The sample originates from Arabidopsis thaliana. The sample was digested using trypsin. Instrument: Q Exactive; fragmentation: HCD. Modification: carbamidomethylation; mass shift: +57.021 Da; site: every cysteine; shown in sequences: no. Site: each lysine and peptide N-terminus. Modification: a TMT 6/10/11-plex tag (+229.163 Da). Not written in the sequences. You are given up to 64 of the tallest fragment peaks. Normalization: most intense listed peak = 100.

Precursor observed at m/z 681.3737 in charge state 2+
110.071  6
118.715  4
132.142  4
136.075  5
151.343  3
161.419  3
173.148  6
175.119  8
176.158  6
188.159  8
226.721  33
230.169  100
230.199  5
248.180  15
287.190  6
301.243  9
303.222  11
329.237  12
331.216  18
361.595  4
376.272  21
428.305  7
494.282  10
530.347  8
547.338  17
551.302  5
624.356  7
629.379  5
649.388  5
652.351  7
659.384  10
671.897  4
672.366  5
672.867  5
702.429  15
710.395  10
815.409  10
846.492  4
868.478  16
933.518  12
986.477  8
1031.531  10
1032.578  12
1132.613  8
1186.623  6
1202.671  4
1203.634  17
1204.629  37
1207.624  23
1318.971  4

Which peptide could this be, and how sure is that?
TYGTYGNK
Assignment confidence: high, 99%

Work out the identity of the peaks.
376.272 -> y1+; 547.338 -> y3+; 710.395 -> y4+; 868.478 -> y6+; 1031.531 -> y7+; 331.216 -> b1+; 494.282 -> b2+; 551.302 -> b3+; 652.351 -> b4+; 815.409 -> b5+; 986.477 -> b7+; 303.222 -> a1+; 624.356 -> a4+; 672.366 -> precursor-H2O++; 672.867 -> precursor-NH3++; 136.075 -> imm(Y); 230.169 -> intact tag

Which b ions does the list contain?
b1, b2, b3, b4, b5 and b7.

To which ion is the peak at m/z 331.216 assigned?
The signal at m/z 331.216 is annotated b1+: the first residue (T), charge 1+.

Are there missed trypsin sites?
Zero.